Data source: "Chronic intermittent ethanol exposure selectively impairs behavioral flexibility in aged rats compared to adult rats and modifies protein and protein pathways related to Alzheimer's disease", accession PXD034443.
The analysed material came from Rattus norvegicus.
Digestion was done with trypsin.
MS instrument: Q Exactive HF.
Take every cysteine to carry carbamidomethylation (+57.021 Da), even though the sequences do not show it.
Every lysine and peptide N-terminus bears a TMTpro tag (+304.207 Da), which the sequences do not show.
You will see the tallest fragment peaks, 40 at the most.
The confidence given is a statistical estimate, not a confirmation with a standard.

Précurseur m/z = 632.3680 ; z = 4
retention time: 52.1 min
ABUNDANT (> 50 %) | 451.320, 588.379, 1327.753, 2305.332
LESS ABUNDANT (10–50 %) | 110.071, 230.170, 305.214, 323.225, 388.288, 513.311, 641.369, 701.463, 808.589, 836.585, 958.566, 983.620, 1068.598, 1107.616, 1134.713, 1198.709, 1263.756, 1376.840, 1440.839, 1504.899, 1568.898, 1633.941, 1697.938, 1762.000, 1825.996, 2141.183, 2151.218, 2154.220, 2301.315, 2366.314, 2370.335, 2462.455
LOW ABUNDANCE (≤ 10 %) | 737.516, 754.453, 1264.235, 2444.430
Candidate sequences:
1) KVM(ox)SQEIQEQLHK (0.99)
Modified residues: oxidation on M3
Chemical formula: C92[13C]21H191N23[15N]6O32S
Calculated mass: 2525.4457 Da
Intensity explained: 66%
Bond coverage: 11 of 12
Stretches of unproven order: S4-Q5
Annotated peaks: y1 at 451.32, y2 at 588.38, y3 at 701.46, y5 at 958.57, b1 at 737.52, b2 at 836.59, b3 at 983.62, b5 at 1198.71, b6 at 1327.75, b7 at 1440.84, b8 at 1568.90, b9 at 1697.94, b10 at 1826.00, b5-CH4SO at 1134.71, b6-CH4SO at 1263.76, b7-CH4SO at 1376.84, b8-CH4SO at 1504.90, b9-CH4SO at 1633.94, b10-CH4SO at 1762.00, a2 at 808.59, imm. H at 110.07, cleaved tag at 305.21